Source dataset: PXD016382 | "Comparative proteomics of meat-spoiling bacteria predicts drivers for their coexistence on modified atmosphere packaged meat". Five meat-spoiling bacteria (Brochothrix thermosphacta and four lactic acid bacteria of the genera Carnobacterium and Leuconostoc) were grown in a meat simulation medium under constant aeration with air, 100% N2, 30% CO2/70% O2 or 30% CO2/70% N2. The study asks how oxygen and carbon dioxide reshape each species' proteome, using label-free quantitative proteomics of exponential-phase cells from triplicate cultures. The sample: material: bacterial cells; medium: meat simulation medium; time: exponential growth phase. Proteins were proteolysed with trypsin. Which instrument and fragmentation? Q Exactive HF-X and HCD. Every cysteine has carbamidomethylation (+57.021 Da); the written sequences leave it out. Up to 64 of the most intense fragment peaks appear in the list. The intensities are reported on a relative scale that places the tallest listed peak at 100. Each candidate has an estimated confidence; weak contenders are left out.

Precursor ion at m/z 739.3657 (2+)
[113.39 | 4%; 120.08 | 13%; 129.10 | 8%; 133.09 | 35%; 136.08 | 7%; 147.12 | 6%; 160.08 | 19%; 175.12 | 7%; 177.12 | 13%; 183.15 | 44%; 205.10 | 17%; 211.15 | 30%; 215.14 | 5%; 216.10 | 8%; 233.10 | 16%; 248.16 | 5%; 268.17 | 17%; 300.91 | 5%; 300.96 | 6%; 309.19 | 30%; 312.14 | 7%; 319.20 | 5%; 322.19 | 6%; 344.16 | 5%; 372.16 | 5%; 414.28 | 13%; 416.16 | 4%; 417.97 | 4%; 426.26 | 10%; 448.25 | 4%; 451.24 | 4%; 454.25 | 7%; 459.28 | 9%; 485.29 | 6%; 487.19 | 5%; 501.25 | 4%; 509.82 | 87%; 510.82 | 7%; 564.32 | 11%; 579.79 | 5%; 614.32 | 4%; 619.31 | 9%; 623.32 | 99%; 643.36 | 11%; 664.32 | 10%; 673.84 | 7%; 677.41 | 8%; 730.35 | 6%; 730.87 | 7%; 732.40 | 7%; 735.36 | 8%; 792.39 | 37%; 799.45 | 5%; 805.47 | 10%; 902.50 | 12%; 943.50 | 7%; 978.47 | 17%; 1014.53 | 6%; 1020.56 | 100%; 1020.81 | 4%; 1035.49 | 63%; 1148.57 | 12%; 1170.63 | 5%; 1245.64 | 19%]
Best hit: MTPLGWGASEEATK
Reliability: almost certain, 99%
Alternatives: none close
PTMs: none
Chemical formula: C64H100N16O22S
Monoisotopic mass: 1476.6919 Da
Precursor neutral mass: 1476.717 Da
Order not fixed by the main ion series: S9-E10
What each peak is: y12++ 623.32, y10 1035.49, y8 792.39, y12 1245.64, PLG internal 268.17, y9 978.47, a2 205.10, b2 233.10, y11 1148.57, y6 664.32, y7 735.36, GAS internal 216.10, y1-H2O 129.10, b3-H2O 312.14, y13++ 673.84, PLGW internal 454.25, precursor-H2O++ 730.35, y1 147.12, y2 248.16, y3 319.20, y12-H2O++ 614.32, y4 448.25